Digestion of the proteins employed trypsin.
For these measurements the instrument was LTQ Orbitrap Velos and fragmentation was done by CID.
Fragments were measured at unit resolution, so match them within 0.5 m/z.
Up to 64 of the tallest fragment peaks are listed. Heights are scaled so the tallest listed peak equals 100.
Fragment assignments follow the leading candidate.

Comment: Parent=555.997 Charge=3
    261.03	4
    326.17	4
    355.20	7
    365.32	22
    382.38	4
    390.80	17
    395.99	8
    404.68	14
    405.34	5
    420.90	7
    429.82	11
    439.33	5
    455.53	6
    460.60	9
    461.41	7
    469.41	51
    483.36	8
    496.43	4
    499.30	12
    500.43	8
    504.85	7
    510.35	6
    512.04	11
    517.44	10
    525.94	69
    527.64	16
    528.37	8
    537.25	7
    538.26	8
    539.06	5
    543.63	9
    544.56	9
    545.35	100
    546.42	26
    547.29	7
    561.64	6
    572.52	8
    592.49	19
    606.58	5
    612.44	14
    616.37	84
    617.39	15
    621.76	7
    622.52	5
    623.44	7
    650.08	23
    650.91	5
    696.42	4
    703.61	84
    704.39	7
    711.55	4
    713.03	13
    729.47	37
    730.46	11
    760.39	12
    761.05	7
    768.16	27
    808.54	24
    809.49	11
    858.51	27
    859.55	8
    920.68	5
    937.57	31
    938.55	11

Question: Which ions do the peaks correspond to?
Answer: 545.35 [y5], 616.37 [y6], 729.47 [y7], 365.32 [y7++], 858.51 [y8], 429.82 [y8++], 592.49 [y11++], 713.03 [y13++], 483.36 [b4], 612.44 [b5], 808.54 [b7], 404.68 [b7++], 937.57 [b8], 469.41 [b8++], 525.94 [b9++], 760.39 [b14++], 768.16 [y14-H2O++], 395.99 [b7-H2O++], 546.42 [y5 isotope], 617.39 [y6 isotope], 730.46 [y7 isotope], 809.49 [b7 isotope], 859.55 [y8 isotope], 938.55 [b8 isotope]

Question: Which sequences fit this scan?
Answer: LKIQEPVEIAGDLLK
P(correct): 99%
Other possibilities: none found

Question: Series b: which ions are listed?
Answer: b4, b5, b7, b8, b9 and b14.

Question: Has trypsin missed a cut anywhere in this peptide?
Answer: Count: 1. Location: after K2.

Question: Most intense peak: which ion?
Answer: m/z 545.35 is labelled y5, which refers to the last 5 residues (GDLLK), charge 1+.

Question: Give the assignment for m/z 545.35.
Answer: The identity of the m/z 545.35 peak is y5: the last 5 residues (GDLLK), charge 1+.